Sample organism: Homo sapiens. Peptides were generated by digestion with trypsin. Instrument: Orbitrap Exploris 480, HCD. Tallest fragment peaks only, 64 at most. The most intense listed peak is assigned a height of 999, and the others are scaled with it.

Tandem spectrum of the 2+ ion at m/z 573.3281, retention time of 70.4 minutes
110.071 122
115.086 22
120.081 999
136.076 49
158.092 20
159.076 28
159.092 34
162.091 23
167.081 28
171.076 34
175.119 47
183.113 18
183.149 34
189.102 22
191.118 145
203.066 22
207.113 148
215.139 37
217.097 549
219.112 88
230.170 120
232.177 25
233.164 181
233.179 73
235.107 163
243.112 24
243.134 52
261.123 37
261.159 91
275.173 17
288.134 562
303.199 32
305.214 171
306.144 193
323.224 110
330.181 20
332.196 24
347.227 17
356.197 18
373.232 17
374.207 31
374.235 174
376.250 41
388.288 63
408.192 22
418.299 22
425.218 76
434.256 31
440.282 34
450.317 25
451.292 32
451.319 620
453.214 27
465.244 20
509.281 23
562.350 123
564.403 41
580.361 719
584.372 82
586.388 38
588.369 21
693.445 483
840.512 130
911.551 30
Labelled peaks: 120.081 = imm(F), 580.361 = y2, 451.319 = y1, 288.134 = b3-H2O, 217.097 = b2-H2O, 693.445 = y3, 306.144 = b3, 233.164 = int FL-CO, 305.214 = whole tag, 235.107 = b2, 207.113 = a2, 191.118 = int AF-CO, 840.512 = y4, 562.350 = y2-H2O, 261.159 = int FL, 219.112 = int AF, 425.218 = a4, 243.134 = int LE, 215.139 = int LE-CO, 911.551 = y5, 159.076 = int SA, 453.214 = b4, 332.196 = int AFL
First choice: FSAFLEK[TMTpro]
Est. probability: 98%
Mods: a TMTpro tag on K7 | Theoretical neutral mass: 1144.6453 Da | Error: -3.2 ppm | Explained intensity: 77% | Bond coverage: 5 of 6 | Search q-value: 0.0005 | Source protein: Glycogen phosphorylase, brain form (PYGB, P11216) | Organism: Homo sapiens | Neutral mass: 1144.642 Da | Order not shown by the fragments: F1-S2